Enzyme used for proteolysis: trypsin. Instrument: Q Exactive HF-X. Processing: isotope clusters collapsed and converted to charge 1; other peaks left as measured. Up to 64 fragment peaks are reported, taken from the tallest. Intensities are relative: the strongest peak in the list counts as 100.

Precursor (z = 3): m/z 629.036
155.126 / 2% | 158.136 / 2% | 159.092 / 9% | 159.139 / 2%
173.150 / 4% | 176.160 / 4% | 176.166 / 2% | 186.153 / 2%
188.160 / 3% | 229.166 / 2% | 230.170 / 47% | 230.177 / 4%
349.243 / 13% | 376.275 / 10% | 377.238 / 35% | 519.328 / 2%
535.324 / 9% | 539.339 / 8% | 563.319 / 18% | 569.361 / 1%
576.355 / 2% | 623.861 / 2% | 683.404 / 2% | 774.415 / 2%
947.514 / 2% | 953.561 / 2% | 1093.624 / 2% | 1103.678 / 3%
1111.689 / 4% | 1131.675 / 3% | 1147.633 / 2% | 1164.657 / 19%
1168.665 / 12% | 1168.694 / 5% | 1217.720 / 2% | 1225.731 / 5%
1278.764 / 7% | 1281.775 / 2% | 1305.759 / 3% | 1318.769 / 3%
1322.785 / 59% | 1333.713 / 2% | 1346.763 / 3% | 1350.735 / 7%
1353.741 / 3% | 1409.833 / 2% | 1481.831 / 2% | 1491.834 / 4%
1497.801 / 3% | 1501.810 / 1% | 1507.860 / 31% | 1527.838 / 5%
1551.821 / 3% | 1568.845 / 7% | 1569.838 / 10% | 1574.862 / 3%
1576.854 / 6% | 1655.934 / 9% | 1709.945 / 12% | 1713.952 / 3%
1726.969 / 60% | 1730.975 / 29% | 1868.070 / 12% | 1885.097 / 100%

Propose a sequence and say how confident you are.
* [TMT6plex]-FWPNK[TMT6plex]NTYK[TMT6plex] (secure)

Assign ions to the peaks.
imm W 159.092, cleaved tag 230.170, a1 349.243, y1 376.275, b1 377.238, a2 535.324, y2 539.339, b2 563.319, int(PNK[TMT6plex]) 569.361, int(PNK[TMT6plex]N) 683.404, b4 774.415, int(PNK[TMT6plex]NTY) 947.514, a5 1103.678, y5 1111.689, b5 1131.675, y6 1225.731, y7-NH3 1305.759, a7 1318.769, y7 1322.785, b7 1346.763, p 1885.097

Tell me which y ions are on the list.
y1, y2, y5, y6 and y7.

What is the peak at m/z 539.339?
The peak at m/z 539.339 is the ion y2, which here means the last 2 residues (YK), charge 1+.

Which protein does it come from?
Serpin B3 (SERPINB3, P29508), residues 200 to 208 (other genes whose proteins hold it: 1).